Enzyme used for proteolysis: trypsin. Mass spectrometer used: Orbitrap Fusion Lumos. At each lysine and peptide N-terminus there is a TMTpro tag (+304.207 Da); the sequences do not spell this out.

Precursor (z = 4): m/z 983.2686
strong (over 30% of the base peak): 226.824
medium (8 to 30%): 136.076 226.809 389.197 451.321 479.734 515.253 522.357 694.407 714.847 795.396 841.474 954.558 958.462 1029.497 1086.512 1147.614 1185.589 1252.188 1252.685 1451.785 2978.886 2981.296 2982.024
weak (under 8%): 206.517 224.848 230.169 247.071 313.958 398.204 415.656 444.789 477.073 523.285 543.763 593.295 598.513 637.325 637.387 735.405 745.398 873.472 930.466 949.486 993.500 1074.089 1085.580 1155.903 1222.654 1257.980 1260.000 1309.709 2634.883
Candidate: SMNTGYAGVQNPLFFKENTHMLFGDAK (firm)
Modified residues: only the fixed ones; Monoisotopic mass: 3929.0426 Da; Error: +0.7 ppm; Intensity explained: 43%; Bonds covered: 15 of 26; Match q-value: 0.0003
Annotation: 451.321 y1 | 522.357 y2 | 637.387 y3 | 694.407 y4 | 841.474 y5 | 954.558 y6 | 1222.654 y8 | 1252.188 y16^2+ | 523.285 b2 | 637.325 b3 | 795.396 b5 | 958.462 b6 | 1029.497 b7 | 1086.512 b8 | 1185.589 b9 | 930.466 a6 | 136.076 imm(Y) | 1252.685 y16^2+ isotope